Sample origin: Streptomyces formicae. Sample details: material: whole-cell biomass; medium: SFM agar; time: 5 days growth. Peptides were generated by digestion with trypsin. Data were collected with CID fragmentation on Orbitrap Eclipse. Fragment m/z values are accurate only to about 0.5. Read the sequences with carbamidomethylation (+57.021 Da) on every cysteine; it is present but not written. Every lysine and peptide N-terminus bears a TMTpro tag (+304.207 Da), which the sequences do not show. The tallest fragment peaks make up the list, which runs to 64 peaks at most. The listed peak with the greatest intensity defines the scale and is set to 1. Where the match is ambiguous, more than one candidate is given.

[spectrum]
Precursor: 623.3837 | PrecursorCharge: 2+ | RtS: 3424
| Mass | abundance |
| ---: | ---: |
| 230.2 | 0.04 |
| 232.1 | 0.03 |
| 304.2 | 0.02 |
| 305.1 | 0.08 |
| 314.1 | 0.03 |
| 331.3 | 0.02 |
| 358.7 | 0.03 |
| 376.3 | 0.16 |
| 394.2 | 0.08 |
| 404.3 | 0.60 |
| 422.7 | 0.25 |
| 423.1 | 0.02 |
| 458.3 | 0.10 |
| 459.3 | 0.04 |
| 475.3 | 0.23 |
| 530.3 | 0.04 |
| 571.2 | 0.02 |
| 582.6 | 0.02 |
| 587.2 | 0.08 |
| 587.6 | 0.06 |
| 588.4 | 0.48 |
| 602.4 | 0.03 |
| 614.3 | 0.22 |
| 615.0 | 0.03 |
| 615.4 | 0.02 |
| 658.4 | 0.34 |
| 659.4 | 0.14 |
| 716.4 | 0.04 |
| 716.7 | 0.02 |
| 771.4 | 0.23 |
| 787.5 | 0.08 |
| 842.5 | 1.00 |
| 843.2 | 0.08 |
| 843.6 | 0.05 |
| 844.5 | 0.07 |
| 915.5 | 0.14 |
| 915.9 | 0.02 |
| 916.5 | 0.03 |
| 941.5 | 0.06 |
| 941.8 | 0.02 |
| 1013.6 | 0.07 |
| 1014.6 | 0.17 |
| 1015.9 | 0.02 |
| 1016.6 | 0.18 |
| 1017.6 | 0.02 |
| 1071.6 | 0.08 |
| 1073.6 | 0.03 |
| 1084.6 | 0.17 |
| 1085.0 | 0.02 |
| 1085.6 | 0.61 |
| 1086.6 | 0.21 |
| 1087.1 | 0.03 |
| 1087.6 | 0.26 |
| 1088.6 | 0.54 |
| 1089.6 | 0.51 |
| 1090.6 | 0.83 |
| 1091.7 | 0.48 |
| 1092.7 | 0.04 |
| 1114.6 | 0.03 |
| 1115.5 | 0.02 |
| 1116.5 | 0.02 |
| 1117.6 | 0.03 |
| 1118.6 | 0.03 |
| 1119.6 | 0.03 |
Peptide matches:
* VAIAGAGAVGR, firm, 99%
Modifications: only the fixed ones | Elemental formula: C48[13C]7H97N15[15N]2O15 | Monoisotopic mass: 1244.7526 Da | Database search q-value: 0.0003 | Stretches of unproven order: none
Annotated peaks:
230.2: y5 2+
232.1: y2
314.1: y3-NH3
331.3: y3
376.3: a1
404.3: b1
458.3: b2-NH3
475.3: b2
530.3: y6
587.2: y7
588.4: b3
614.3: p-H2O 2+
658.4: y8
659.4: b4
716.4: b5
771.4: y9
787.5: b6
842.5: y10
844.5: b7
915.5: b8
1014.6: b9
1071.6: b10